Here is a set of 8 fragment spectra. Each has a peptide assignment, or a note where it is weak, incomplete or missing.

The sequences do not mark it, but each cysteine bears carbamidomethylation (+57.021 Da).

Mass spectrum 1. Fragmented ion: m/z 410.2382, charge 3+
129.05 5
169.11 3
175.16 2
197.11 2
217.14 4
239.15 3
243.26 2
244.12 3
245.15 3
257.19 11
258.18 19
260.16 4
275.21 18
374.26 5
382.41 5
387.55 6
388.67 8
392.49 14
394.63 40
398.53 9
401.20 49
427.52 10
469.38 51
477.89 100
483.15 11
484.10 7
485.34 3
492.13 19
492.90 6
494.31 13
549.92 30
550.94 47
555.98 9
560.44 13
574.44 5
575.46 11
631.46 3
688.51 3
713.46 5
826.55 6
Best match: QLRDAEQKLK
Estimated probability: 0.95
PTMs: none
Mass error: -0.6 ppm
Share of listed intensity explained: 17%
Observed mass: 1227.693 Da
Fragment assignments: 550.94 = y(9)^2 | 494.31 = y(8)^2 | 257.19 = b(4)^2 | 398.53 = b(3) | 388.67 = y(3) | 713.46 = b(6)

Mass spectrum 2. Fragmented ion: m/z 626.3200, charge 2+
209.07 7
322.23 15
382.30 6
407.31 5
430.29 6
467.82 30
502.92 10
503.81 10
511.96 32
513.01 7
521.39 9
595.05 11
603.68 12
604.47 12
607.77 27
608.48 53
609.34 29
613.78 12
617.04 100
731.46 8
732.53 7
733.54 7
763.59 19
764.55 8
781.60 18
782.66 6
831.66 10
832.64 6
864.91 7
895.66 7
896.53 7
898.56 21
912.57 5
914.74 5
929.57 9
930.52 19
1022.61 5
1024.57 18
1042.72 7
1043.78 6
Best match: no peptide assigned
Observed mass: 1250.625 Da

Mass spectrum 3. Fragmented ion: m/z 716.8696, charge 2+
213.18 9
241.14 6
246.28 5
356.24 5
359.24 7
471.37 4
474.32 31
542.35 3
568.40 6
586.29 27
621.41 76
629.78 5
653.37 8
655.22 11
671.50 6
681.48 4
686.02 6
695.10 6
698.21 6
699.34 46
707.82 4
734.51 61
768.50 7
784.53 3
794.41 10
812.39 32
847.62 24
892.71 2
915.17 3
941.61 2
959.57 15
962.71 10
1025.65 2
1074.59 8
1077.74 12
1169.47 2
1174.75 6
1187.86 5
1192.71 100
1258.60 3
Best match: unassigned
Observed mass: 1431.725 Da

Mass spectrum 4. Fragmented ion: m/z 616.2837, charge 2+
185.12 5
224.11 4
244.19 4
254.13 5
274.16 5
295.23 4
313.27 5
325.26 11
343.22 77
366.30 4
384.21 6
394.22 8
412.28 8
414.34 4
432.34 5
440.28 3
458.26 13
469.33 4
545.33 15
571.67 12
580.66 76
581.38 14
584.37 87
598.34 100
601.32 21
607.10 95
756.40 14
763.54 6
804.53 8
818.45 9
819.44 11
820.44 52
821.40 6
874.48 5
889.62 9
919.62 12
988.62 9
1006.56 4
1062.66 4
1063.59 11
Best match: no confident match
Observed mass: 1230.553 Da

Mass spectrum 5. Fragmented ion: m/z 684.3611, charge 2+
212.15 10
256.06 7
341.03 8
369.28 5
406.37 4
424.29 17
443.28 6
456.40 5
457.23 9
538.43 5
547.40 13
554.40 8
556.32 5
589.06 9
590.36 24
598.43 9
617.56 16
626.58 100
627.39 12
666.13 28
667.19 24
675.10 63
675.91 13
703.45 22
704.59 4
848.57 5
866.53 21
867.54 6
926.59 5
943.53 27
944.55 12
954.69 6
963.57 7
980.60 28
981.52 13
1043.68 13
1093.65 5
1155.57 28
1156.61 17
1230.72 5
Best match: none found
Observed mass: 1366.708 Da

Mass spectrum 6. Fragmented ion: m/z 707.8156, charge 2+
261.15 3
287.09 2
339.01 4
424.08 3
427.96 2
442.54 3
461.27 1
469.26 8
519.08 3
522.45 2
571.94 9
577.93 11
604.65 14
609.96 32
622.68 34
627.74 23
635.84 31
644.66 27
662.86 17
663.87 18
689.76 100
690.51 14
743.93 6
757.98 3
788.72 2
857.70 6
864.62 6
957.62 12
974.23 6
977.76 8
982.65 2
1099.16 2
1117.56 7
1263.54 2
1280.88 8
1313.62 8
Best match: not identified
Observed mass: 1413.617 Da

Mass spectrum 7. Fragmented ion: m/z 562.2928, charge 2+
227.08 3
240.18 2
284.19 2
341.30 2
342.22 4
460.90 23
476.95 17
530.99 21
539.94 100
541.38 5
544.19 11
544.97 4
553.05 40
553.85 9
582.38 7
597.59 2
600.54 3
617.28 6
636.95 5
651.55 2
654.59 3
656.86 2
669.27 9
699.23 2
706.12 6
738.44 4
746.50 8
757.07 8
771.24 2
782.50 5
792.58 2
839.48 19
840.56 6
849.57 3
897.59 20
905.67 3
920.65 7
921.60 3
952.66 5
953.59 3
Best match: no peptide assigned
Observed mass: 1122.571 Da

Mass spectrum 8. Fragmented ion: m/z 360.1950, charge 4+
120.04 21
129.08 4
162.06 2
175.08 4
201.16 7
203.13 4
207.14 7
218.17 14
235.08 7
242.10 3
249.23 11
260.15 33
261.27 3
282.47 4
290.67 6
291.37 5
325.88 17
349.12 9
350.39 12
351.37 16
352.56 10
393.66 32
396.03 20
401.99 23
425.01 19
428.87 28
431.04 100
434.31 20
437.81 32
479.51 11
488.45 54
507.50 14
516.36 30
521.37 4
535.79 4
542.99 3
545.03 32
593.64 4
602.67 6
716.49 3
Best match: FSDITENKKDIK
Estimated probability: 0.99
PTMs: none
Mass error: -0.1 ppm
Share of listed intensity explained: 64%
Organism: Staphylococcus aureus
Observed mass: 1436.751 Da
Fragment assignments: 431.04 = y(11)^3 | 488.45 = y(8)^2 | 260.15 = y(2) | 393.66 = b(10)^3 | 437.81 = y(7)^2 | 545.03 = y(9)^2 | 428.87 = y(7)-H2O^2 | 401.99 = y(10)^3 | 120.04 = immonium F | 325.88 = y(8)^3 | 249.23 = y(6)^3 | 207.14 = a(2) | 235.08 = b(2) | 129.08 = y(1)-H2O | 535.79 = y(9)-H2O^2 | 242.10 = y(2)-H2O

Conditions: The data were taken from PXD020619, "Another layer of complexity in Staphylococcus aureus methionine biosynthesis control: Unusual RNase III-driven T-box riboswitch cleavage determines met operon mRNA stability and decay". The sample analysed here came from Staphylococcus aureus subsp. aureus str. Newman. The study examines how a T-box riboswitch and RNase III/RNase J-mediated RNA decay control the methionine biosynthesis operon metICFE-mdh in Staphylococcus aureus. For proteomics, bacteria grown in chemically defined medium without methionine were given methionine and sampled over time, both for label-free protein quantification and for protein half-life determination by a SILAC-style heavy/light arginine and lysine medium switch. The digesting enzyme was trypsin. MS2 resolution: low (0.5 m/z tolerance).